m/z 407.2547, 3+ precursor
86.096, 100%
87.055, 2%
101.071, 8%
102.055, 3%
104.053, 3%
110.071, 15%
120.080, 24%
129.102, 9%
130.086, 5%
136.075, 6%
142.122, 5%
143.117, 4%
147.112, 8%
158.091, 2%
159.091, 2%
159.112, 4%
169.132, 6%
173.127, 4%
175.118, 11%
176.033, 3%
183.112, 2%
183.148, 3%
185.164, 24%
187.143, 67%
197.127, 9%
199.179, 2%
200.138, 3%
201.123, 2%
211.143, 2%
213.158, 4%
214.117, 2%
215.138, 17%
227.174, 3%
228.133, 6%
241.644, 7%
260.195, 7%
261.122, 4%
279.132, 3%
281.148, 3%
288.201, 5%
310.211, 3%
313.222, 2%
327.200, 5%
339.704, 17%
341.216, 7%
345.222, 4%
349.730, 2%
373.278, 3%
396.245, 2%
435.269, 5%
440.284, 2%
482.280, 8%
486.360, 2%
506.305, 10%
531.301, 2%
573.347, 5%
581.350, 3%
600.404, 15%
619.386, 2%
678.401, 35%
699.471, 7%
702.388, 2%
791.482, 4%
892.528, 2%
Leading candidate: TILTIPVHGIR, 99%
Formula: C56H98N16O14
Error: -2.1 ppm
Intensity explained: 58%
Backbone bonds with an ion: 9 of 10
Source protein: Inositol-1-monophosphatase (IMPA1, A0A671WDT3)
Protein's organism: Sparus aurata
Precursor neutral mass: 1218.742 Da
Residues the ladder does not order: T1-I2
Annotation:
86.096, 100% L/I immonium
87.055, 2% ?
101.071, 8% ?
102.055, 3% ?
104.053, 3% ?
110.071, 15% H immonium
120.080, 24% ?
129.102, 9% ?
130.086, 5% ?
136.075, 6% ?
142.122, 5% ?
143.117, 4% ?
147.112, 8% ?
158.091, 2% y1-NH3
159.091, 2% ?
159.112, 4% ?
169.132, 6% ?
173.127, 4% ?
175.118, 11% y1
176.033, 3% ?
183.112, 2% ?
183.148, 3% int. IP-CO
185.164, 24% ?
187.143, 67% a2
197.127, 9% b2-H2O
199.179, 2% int. IL-CO
200.138, 3% ?
201.123, 2% ?
211.143, 2% int. IP
213.158, 4% ?
214.117, 2% ?
215.138, 17% b2
227.174, 3% int. IL
228.133, 6% ?
241.644, 7% y4^2+
260.195, 7% ?
261.122, 4% ?
279.132, 3% ?
281.148, 3% ?
288.201, 5% y2
310.211, 3% b3-H2O
313.222, 2% ?
327.200, 5% ?
339.704, 17% y6^2+
341.216, 7% ?
345.222, 4% y3
349.730, 2% ?
373.278, 3% ?
396.245, 2% y7^2+
435.269, 5% ?
440.284, 2% ?
482.280, 8% y4
486.360, 2% ?
506.305, 10% ?
531.301, 2% ?
573.347, 5% ?
581.350, 3% y5
600.404, 15% ?
619.386, 2% ?
678.401, 35% y6
699.471, 7% ?
702.388, 2% ?
791.482, 4% y7
892.528, 2% y8
Further peaks fit a co-eluting peptide: LVNLLLK/2 at m/z 406.78, with 147.112 = y1; 213.158 = b2; 260.195 = y2; 327.200 = b3; 373.278 = y3; 440.284 = b4; 486.360 = y4; 600.404 = y5; 699.471 = y6

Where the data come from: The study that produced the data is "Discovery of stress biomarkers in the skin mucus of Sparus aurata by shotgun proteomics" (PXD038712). organism=Sparus aurata. Sample conditions: material: skin mucus; treatment: hypoxia. Proteins were subjected to digestion with trypsin. Measured on Q Exactive.